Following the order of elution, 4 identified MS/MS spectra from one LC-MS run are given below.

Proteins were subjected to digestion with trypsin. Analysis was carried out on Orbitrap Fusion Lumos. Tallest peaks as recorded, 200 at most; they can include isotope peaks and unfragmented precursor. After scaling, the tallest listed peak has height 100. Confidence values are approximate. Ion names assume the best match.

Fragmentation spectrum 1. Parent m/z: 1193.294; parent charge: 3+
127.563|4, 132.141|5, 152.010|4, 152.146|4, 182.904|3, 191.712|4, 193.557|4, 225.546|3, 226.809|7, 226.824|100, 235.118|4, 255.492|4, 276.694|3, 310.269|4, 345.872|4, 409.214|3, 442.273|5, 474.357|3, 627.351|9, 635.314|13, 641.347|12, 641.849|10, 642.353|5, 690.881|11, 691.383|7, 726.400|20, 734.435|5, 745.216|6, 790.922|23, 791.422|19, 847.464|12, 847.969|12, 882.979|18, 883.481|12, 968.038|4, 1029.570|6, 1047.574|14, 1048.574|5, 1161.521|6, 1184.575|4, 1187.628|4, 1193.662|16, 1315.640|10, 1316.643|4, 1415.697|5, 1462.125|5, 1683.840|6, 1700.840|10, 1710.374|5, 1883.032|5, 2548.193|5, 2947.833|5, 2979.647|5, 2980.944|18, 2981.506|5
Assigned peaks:
409.214 → y3+ +YAR
635.314 → y5+ +PE
1315.640 → y12+
1700.840 → y17+
442.273 → b1+ +(tmtpro)-H
847.464 → b4+ +IEY
1047.574 → b6+ +SL
641.347 → b8++ +PH
690.881 → b9++ +V
726.400 → b10++ +A
790.922 → b11++ +E
882.979 → b13++ +LA
968.038 → b15++ +LG
1029.570 → b6-H2O+
1187.628 → precursor-NH3+++
235.118 → int PH
132.141 → tag reporter
641.849 → b8++ M+1
642.353 → b8++ M+2
691.383 → b9++ M+1
791.422 → b11++ M+1
883.481 → b13++ M+1
1048.574 → b6+ M+1
1316.643 → y12+ M+1
Top candidate: (tmtpro)-HIEYSLPHVAELALGGTAVGTGLNTHPEYAR
Match probability: 90%
PTMs: a TMTpro tag on the N-terminus
Chemical formula: C154[13C]7H250N42[15N]2O48
Intensity explained: 46%

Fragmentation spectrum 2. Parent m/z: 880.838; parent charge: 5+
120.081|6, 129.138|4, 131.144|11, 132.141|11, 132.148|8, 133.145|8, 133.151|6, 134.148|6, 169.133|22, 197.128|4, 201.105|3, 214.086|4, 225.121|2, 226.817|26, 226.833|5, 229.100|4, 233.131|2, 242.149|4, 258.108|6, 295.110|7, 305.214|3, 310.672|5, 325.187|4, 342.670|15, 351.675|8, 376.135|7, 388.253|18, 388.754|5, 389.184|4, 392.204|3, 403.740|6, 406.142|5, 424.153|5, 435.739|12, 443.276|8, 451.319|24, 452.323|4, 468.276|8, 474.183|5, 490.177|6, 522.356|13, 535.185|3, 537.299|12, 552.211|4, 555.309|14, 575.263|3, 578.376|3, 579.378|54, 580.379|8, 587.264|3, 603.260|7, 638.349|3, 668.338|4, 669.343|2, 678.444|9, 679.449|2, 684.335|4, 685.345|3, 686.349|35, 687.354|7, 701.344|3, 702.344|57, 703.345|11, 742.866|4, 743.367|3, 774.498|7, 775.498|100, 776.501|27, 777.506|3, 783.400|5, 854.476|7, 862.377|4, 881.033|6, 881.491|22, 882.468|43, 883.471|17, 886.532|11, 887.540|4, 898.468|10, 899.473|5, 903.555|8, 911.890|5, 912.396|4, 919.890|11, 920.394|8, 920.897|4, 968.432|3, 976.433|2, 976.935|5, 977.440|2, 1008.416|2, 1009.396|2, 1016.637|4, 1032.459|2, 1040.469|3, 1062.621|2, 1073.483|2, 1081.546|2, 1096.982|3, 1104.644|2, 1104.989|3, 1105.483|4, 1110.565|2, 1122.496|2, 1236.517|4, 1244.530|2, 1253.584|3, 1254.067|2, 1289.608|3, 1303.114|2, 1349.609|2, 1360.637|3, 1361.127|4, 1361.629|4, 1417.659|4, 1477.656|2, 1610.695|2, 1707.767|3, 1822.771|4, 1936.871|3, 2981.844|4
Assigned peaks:
451.319 → y1+ +K(tmtpro)
522.356 → y2+ +A
579.378 → y3+ +G
678.444 → y4+ +V
775.498 → y5+ +P
388.253 → y5++
903.555 → y6+ +Q
1016.637 → y7+ +I
468.276 → b1+ +(tmtpro)-Y
555.309 → b2+ +S
686.349 → b3+ +M
783.400 → b4+ +P
882.468 → b5+ +V
1110.565 → b7+ +PM
1253.584 → b20++
1303.114 → b21++ +V
1360.637 → b22++ +D
886.532 → y6-NH3+
537.299 → b2-H2O+
668.338 → b3-H2O+
854.476 → a5+
169.133 → int PV-CO
197.128 → int PV
201.105 → int MP-CO
229.100 → int MP
242.149 → int IQ
258.108 → int QE
295.110 → int FM(ox)
325.187 → int QPV
376.135 → int PMM(ox)
389.184 → int M(ox)IQ
406.142 → int EFM(ox)-H2O
424.153 → int EFM(ox)
490.177 → int PMM(ox)N
552.211 → int QEFM(ox)
603.260 → int PMM(ox)NI
120.081 → imm(F)
305.214 → tag ion
129.138 → tag reporter
131.144 → tag reporter
132.141 → tag reporter
132.148 → tag reporter
133.145 → tag reporter
133.151 → tag reporter
134.148 → tag reporter
388.754 → y5++ M+1
452.323 → y1+ M+1
580.379 → y3+ M+1
669.343 → b3-H2O+ M+1
679.449 → y4+ M+1
687.354 → b3+ M+1
776.501 → y5+ M+1
777.506 → y5+ M+2
883.471 → b5+ M+1
887.540 → y6-NH3+ M+1
Top candidate: (tmtpro)-YSMPVPMM(ox)NIINGGEHADNNVDIQEFM(ox)IQPVGAK(tmtpro)
Match probability: 85%
PTMs: a TMTpro tag on the N-terminus, oxidation on M8, oxidation on M27 and a TMTpro tag on K34
Chemical formula: C179[13C]14H305N45[15N]4O59S4
Intensity explained: 63%

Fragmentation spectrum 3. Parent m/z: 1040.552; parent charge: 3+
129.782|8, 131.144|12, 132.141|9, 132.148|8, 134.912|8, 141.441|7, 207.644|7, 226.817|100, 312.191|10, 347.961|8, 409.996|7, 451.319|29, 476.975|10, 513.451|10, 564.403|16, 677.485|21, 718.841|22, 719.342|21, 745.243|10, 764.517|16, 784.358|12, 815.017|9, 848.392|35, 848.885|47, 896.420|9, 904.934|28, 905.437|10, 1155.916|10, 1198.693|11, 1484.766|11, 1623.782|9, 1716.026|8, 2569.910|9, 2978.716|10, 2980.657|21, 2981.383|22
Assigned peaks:
451.319 → y1+ +K(tmtpro)
564.403 → y2+ +L
677.485 → y3+ +L
764.517 → y4+ +S
1198.693 → y8+
718.841 → b10++
784.358 → b11++ +M
848.392 → b12++ +Q
904.934 → b13++ +L
896.420 → b13-NH3++
131.144 → tag reporter
132.141 → tag reporter
132.148 → tag reporter
719.342 → b10++ M+1
905.437 → b13++ M+1
Top candidate: (tmtpro)-M(ox)VHNGIEYGDMQLIAEAYSLLK(tmtpro)
Match probability: 90%
PTMs: a TMTpro tag on the N-terminus, oxidation on M1 and a TMTpro tag on K22
Chemical formula: C127[13C]14H225N29[15N]4O41S2
Intensity explained: 43%

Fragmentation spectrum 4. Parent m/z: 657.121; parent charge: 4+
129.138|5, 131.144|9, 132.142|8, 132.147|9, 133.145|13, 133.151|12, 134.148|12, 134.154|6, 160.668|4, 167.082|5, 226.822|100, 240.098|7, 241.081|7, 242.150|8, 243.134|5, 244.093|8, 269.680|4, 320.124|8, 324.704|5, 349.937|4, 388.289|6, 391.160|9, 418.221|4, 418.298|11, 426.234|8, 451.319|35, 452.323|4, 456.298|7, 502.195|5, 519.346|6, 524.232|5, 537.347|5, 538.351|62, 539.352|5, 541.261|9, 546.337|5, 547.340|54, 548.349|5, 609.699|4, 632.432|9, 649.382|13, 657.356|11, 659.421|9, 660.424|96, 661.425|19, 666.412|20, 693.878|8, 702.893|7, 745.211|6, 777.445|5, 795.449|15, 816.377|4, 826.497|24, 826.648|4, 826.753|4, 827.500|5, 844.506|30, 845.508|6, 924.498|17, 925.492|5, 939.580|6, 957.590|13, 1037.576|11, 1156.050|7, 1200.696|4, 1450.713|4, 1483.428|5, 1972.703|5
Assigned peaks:
451.319 → y1+ +K(tmtpro)
538.351 → y2+ +S
269.680 → y2++
666.412 → y3+ +Q
795.449 → y4+ +E
924.498 → y5+ +E
1037.576 → y6+ +L
418.298 → b1+ +(tmtpro)-L
547.340 → b2+ +E
660.424 → b3+ +L
844.506 → b5+ +PS
957.590 → b6+ +L
1200.696 → b8+ +QD
649.382 → y3-NH3+
324.704 → y3-H2O++
777.445 → y4-H2O+
826.497 → b5-H2O+
939.580 → b6-H2O+
519.346 → a2+
632.432 → a3+
242.150 → int LQ
243.134 → int EL
244.093 → int QD
320.124 → int DFG
391.160 → int QDF
426.234 → int PSLQ
541.261 → int PSLQD
129.138 → tag reporter
131.144 → tag reporter
132.142 → tag reporter
132.147 → tag reporter
133.145 → tag reporter
133.151 → tag reporter
134.148 → tag reporter
134.154 → tag reporter
452.323 → y1+ M+1
539.352 → y2+ M+1
548.349 → b2+ M+1
661.425 → b3+ M+1
827.500 → b5-H2O+ M+1
845.508 → b5+ M+1
Top candidate: (tmtpro)-LELPSLQDFGALLEEQSK(tmtpro)
Match probability: 99%
PTMs: a TMTpro tag on the N-terminus and a TMTpro tag on K18
Chemical formula: C106[13C]14H195N23[15N]4O37
Intensity explained: 71%